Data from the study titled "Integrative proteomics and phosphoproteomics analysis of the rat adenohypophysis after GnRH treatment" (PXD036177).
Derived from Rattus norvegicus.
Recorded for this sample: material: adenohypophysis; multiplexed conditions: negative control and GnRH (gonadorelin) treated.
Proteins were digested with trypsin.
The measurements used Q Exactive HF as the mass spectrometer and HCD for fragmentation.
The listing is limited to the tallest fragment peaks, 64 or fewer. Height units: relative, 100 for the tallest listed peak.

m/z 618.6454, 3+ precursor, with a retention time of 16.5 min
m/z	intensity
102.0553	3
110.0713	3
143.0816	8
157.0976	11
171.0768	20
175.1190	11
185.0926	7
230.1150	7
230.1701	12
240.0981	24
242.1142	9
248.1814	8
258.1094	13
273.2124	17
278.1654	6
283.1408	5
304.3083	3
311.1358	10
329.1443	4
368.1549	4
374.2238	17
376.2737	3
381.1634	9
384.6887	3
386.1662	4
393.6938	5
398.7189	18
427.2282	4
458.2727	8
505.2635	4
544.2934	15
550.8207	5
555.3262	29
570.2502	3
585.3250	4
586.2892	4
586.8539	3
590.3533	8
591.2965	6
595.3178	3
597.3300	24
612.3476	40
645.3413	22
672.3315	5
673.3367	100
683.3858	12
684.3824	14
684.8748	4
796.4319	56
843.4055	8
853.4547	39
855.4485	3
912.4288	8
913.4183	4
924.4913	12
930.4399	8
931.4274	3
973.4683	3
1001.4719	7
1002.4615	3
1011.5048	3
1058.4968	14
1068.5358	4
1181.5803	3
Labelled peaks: 175.1190 y1+ | 458.2727 y4+ | 555.3262 y5+ | 278.1654 y5++ | 612.3476 y6+ | 683.3858 y7+ | 796.4319 y8+ | 398.7189 y8++ | 853.4547 y9+ | 427.2282 y9++ | 924.4913 y10+ | 1068.5358 y12+ | 591.2965 y13++ | 374.2238 b2+ | 544.2934 b4+ | 673.3367 b5+ | 843.4055 b7+ | 930.4399 b8+ | 1001.4719 b9+ | 1058.4968 b10+ | 595.3178 y6-NH3+ | 912.4288 b8-H2O+ | 645.3413 a5+ | 143.0816 int(P[+15.9949]G-CO) | 157.0976 int(P[+15.9949]A-CO) | 171.0768 int(P[+15.9949]G) | 185.0926 int(P[+15.9949]A) | 240.0981 int(SP[+15.9949]G-H2O) | 242.1142 int(AGP[+15.9949]) | 258.1094 int(SP[+15.9949]G) | 329.1443 int(P[+15.9949]GSA) | 386.1662 int(P[+15.9949]GSAG) | 102.0553 imm E | 230.1701 tag ion
Peptide: [+229.1629]-GSP[+15.9949]GEP[+15.9949]GSAGP[+15.9949]AGPP[+15.9949]GLR, likely, 75%; or another sequence or form, unlikely, 25%